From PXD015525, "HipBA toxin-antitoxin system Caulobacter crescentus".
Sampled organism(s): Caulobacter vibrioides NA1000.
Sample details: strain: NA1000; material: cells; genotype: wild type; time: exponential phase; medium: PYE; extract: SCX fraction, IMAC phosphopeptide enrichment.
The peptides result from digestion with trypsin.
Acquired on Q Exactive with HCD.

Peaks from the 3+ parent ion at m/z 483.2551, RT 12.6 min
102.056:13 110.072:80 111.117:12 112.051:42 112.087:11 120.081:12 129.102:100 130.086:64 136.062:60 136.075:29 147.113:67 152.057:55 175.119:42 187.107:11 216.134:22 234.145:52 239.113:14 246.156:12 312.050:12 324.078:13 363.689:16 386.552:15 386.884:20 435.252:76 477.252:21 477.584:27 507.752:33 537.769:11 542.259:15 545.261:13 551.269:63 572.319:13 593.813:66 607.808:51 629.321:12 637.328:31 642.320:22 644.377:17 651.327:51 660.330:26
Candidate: RGASEREVESLSK
Posterior probability: 90%
Molecular formula: C58H102N20O23; Theoretical neutral mass: 1446.7427 Da; Share of listed intensity explained: 49%; Cleavages seen: 4 of 12; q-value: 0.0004; From protein: Sensor protein FixL (fixL, A0A0H3C7U2); Position in protein: 328-340; Precursor neutral mass: 1446.743 Da; Order taken from the database: R1-E9
What each peak is: 102.056 (imm(E)), 112.087 (imm(R-NH3)), 129.102 (y1-H2O), 130.086 (y1-NH3), 147.113 (y1), 216.134 (y2-H2O), 234.145 (y2), 477.252 (prec-H2O^3+), 477.584 (prec-NH3^3+), 507.752 (b9^2+), 542.259 (b10-H2O^2+), 551.269 (b10^2+), 607.808 (b11^2+), 637.328 (y12-H2O^2+), 642.320 (b12-H2O^2+), 651.327 (b12^2+)